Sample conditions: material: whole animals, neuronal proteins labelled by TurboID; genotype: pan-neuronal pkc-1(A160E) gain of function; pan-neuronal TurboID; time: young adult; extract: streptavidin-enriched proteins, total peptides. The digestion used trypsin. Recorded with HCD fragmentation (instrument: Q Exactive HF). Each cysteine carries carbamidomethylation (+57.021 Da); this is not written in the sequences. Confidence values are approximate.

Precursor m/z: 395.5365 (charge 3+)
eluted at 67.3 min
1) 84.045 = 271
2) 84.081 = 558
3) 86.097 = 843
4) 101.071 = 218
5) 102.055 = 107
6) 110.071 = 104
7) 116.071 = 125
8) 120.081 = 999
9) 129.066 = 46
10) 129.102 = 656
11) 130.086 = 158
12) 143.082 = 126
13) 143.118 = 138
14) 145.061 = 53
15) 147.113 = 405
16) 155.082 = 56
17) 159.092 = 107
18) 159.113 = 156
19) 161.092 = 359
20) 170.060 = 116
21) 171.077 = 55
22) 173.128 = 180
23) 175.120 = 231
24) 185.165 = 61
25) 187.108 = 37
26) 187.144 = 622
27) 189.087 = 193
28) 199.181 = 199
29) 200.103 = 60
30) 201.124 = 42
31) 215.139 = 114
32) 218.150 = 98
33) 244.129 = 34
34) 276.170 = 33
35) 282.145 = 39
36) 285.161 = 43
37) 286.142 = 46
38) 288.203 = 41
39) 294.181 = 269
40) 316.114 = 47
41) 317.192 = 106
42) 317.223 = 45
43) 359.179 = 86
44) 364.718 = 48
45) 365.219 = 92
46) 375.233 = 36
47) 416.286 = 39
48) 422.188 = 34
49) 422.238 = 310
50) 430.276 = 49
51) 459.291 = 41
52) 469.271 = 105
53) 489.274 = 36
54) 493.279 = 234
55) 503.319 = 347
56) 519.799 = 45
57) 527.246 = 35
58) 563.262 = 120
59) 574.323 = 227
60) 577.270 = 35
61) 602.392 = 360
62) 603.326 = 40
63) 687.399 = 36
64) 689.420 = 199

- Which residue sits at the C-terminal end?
  Lysine [K].

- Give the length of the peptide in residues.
  Peptide length = 11 residues.

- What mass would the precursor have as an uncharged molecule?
  Computed: 1183.588 Da. Method: (m/z − 1.00728) × 3.

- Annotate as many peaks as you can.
  y1 +K = 147.11; y2 +F = 294.18; y3 +A = 365.22; y4 +G = 422.24; y5 +A = 493.28; b2 +FK = 276.17; y1-18 = 129.10; y1-17 = 130.09; int AGA = 200.10; int ATA = 244.13; int DEA = 316.11; immonium E-18 = 84.05; immonium K-17 = 84.08; immonium E = 102.06; immonium F = 120.08

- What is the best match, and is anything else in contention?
  FKDEATAGAFK
Confidence: 99%